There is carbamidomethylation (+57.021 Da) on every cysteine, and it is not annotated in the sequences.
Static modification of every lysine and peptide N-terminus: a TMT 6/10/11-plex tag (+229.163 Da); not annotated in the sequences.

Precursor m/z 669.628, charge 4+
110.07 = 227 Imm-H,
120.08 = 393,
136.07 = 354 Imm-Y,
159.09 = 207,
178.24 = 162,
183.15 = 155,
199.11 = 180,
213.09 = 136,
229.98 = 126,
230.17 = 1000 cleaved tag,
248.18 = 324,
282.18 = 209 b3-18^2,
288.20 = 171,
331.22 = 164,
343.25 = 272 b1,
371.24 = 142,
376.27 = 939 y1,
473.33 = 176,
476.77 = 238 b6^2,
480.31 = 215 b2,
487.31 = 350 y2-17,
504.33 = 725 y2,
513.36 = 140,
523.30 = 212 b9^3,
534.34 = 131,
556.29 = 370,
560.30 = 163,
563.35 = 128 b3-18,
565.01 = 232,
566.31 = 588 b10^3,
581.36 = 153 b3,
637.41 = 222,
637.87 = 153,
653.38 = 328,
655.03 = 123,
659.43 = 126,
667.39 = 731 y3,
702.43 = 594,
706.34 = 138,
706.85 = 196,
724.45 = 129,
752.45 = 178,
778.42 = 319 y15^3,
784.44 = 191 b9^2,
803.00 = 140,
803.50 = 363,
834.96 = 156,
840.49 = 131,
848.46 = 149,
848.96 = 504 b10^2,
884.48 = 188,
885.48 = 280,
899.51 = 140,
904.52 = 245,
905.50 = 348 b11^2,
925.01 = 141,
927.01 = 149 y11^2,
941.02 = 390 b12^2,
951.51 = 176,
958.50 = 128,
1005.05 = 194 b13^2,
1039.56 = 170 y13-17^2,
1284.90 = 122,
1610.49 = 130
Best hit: LHTLEEEKEELAQYQK
ID confidence: 99%
Modifications: only the fixed ones
Intensity explained: 52%
Bonds covered: 12 of 15
Protein: Structural maintenance of chromosomes protein (SMC3, A0ABI7W0R9)
Protein's organism: Felis catus
Precursor neutral mass: 2674.483 Da
Stretches of unproven order: L4-E5, E7-E9

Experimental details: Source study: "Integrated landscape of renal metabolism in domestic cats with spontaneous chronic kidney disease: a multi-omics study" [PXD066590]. The biological material was derived from Felis catus. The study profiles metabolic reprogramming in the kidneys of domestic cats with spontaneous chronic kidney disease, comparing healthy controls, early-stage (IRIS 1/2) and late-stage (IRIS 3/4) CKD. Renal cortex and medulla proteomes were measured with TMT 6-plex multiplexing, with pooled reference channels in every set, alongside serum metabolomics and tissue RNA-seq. Sample details: material: kidney cortex. The digest was prepared with trypsin. The data come from Orbitrap Fusion Lumos.